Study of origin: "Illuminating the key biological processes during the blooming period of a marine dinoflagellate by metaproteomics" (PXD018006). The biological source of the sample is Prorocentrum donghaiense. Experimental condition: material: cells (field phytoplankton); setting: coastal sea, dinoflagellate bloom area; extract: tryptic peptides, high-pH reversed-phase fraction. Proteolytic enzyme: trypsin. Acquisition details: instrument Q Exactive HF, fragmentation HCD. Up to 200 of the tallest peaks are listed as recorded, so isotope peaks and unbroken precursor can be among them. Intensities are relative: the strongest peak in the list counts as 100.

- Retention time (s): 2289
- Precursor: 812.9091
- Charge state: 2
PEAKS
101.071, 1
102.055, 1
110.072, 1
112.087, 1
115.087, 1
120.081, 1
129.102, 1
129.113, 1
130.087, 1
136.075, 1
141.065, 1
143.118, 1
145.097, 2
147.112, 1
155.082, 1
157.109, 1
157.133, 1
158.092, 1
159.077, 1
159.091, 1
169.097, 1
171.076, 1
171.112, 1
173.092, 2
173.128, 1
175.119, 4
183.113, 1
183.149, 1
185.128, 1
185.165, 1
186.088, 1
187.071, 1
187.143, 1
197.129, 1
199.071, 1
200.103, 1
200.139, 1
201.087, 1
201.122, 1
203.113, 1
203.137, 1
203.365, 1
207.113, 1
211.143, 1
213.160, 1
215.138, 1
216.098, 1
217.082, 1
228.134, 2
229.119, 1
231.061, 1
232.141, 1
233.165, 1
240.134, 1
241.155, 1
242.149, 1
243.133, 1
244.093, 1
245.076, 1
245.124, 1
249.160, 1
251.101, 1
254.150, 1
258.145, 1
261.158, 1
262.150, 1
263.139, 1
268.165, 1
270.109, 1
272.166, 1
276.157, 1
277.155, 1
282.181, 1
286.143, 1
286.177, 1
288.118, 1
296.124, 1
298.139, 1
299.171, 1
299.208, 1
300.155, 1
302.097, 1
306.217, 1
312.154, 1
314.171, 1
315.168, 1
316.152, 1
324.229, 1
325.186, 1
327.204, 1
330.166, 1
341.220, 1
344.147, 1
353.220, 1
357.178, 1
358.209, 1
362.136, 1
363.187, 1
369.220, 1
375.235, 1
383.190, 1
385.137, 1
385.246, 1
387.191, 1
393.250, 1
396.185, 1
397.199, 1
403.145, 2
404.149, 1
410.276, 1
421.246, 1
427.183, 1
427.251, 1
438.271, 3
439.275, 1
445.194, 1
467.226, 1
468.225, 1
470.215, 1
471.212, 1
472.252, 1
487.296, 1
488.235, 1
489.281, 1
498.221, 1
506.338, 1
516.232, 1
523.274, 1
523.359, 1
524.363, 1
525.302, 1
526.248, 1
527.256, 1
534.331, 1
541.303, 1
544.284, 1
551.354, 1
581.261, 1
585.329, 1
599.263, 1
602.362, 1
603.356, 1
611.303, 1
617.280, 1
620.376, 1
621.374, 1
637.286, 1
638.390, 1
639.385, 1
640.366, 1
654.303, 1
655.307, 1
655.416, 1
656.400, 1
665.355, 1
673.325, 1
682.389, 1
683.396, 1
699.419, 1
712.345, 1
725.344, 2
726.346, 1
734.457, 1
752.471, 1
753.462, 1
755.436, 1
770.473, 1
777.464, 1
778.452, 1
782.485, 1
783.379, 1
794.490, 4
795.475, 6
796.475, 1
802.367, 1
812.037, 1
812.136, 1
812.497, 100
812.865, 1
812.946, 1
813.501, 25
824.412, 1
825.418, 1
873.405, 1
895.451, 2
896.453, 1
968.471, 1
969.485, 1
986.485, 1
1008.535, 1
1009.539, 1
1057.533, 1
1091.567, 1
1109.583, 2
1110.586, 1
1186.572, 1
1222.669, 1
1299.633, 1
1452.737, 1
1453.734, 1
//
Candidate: TADDITLAVAQYSEK
How sure: 99%
Theoretical neutral mass: 1623.7992 Da; Matched intensity: 14%; Backbone bonds with an ion: 13 of 14; Precursor neutral mass: 1623.804 Da
Assignments:
101.071	imm Q
102.055	imm E
129.102	y1-H2O
130.087	y1-NH3
136.075	imm Y
145.097	a2
147.112	y1
155.082	b2-H2O
173.092	b2
242.149	internal AVA
258.145	y2-H2O
268.165	internal TLA-H2O
270.109	b3-H2O
276.157	y2
286.177	internal TLA
288.118	b3
299.171	internal VAQ
302.097	internal ADD
312.154	internal DIT-H2O
330.166	internal DIT
344.147	internal DDI
363.187	y3
385.137	b4-H2O
385.246	internal TLAV
403.145	b4
404.149	b4 13C
445.194	internal DDIT
488.235	a5
498.221	b5-H2O
516.232	b5
526.248	y4
527.256	y4 13C
599.263	b6-H2O
617.280	b6
637.286	y5-NH3
654.303	y5
655.307	y5 13C
712.345	b7-H2O
725.344	y6
726.346	y6 13C
783.379	b8-H2O
824.412	y7
825.418	y7 13C
895.451	y8
896.453	y8 13C
1008.535	y9
1009.539	y9 13C
1091.567	y10-H2O
1109.583	y10
1110.586	y10 13C
1222.669	y11